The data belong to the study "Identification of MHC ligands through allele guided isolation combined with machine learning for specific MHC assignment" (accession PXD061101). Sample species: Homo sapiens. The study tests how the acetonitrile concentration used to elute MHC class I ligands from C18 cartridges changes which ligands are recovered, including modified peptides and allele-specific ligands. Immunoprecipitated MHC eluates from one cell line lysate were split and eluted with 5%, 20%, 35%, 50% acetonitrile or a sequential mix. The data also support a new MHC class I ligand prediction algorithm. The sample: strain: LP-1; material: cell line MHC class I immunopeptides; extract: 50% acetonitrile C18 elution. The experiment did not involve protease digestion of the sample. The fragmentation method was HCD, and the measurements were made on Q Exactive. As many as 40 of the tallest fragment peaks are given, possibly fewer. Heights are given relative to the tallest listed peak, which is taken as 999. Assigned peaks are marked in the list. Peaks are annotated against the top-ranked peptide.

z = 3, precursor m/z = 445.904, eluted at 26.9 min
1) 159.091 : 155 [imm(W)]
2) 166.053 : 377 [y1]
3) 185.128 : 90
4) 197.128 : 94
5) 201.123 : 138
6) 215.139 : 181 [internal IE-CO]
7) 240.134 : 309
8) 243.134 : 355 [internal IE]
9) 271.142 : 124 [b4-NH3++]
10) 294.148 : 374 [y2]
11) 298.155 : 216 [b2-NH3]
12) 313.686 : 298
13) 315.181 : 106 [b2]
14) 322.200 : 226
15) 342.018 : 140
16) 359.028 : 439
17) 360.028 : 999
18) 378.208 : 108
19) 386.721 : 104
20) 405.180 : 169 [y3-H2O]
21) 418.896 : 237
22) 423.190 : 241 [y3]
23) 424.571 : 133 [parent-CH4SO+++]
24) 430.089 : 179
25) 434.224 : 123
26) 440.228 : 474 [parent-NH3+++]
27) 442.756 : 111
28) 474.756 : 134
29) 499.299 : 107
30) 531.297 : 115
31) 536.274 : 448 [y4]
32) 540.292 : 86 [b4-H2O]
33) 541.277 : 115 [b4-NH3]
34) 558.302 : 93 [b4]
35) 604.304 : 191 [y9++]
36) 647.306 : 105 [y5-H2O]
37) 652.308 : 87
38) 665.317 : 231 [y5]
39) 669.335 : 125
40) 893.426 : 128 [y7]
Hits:
1. KWKDIELEKM[+15.9949] - near certain
PTMs: oxidation on M10 | Explained intensity: 51% | Protein: ADP-ribosylation factor GTPase-activating protein 1 (ARFGAP1, Q8N6T3) | Taxon: Homo sapiens | Order not shown by the fragments: none